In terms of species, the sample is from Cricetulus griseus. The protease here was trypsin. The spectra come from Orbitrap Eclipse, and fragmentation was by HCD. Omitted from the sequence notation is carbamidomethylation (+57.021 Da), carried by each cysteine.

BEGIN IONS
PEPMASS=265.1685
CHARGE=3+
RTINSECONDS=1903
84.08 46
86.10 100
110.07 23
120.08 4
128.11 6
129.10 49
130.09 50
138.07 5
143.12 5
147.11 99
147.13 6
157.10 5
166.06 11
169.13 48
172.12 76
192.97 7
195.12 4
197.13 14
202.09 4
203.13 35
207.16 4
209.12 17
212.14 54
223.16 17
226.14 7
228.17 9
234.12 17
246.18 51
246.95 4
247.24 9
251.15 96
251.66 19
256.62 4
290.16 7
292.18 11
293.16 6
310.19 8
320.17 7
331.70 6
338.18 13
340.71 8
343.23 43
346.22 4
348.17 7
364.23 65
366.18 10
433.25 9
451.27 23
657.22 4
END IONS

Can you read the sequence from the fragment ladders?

The 3+ precursor ion, m/z 265.1685, has neutral mass 792.484 Da.

y series, reading in from the C-terminus, initial value water plus a proton (19.018):
y1 147.11: +128.09 = K
y2 246.18: +99.07 = V
y3 343.23: +97.05 = P
Spacing between the final y ion and MH+: 450.26 = a gap, not read here

The b ions, taken from the N-terminus, build up from a proton (1.007):
b2 251.15: +250.14 = maybe H + L/I; order not shown
b3 364.23: +113.08 = L/I
b4 451.27: +87.04 = S
Delta (MH+ - H2O - last b): 324.21 = a gap, not read here

The steps fix [gap 250.14]LSPVK, where a mass stands for residues that they leave open. L is written for L/I.

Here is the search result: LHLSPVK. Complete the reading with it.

250.14: LH, 250.143 by calculation
Whole peptide: calculated 792.486 Da, measured 792.484.

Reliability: 0.99
Peak identities:
84.08 → immonium K-NH3
86.10 → immonium L/I
110.07 → immonium H
129.10 → y1-H2O
130.09 → y1-NH3
147.11 → y1
169.13 → internal PV-CO
172.12 → y3++
197.13 → internal PV
223.16 → a2
226.14 → b4++
228.17 → y2-H2O
246.18 → y2
251.15 → b2
320.17 → internal HLS-H2O
331.70 → y6-H2O++
338.18 → internal HLS
340.71 → y6++
343.23 → y3
346.22 → b3-H2O
364.23 → b3
433.25 → b4-H2O
451.27 → b4